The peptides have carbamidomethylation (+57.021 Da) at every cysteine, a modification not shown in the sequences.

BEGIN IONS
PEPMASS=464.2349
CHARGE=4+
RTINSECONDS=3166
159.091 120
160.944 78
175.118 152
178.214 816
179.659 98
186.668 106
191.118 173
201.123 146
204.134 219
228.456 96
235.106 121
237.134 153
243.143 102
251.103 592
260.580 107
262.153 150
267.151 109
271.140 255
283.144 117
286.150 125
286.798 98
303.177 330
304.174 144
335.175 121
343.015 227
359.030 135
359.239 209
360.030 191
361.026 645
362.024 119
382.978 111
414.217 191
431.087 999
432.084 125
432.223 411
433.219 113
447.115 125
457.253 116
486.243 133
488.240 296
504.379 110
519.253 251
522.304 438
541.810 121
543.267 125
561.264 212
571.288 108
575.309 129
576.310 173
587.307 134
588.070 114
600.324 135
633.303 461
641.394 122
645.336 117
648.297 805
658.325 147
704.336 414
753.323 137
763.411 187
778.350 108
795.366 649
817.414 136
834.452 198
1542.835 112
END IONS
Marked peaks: y(1) (175.12) | y(2) (303.18) | y(3) (432.22) | y(4) (561.26) | y(5) (648.30) | y(6) (795.37) | y(7)^2 (519.25) | b(5) (633.30) | b(6) (704.34) | b(7) (817.41) | y(2)-NH3 (286.15) | y(3)-H2O (414.22) | y(6)-NH3 (778.35) | b(4)-H2O (486.24) | a(2) (191.12) | internal-FRE (433.22)
Peptide: AFREEAIK(gg)FSEEQR, 0.99
PTMs: a diglycine remnant of ubiquitin on K8
Molecular formula: C80H124N24O27
Calculated monoisotopic mass: 1852.9068 Da
Precursor error: +2.0 ppm
Cleavages seen: 9 of 13
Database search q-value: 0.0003
From protein: X-ray repair cross-complementing protein 5 (XRCC5, P13010)
Protein positions: 641-654
Stretches of unproven order: A1-E5

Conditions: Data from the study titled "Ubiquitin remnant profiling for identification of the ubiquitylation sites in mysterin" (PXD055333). Sample organism: Homo sapiens. Sample details: strain: HEK293T; material: cells; genotype: mysterin RING finger mutant (H4014N) overexpression; extract: K-ε-GG ubiquitin remnant peptide enrichment. The protein sample was treated with trypsin for digestion. The measurements used Orbitrap Fusion Lumos as the mass spectrometer and HCD for fragmentation.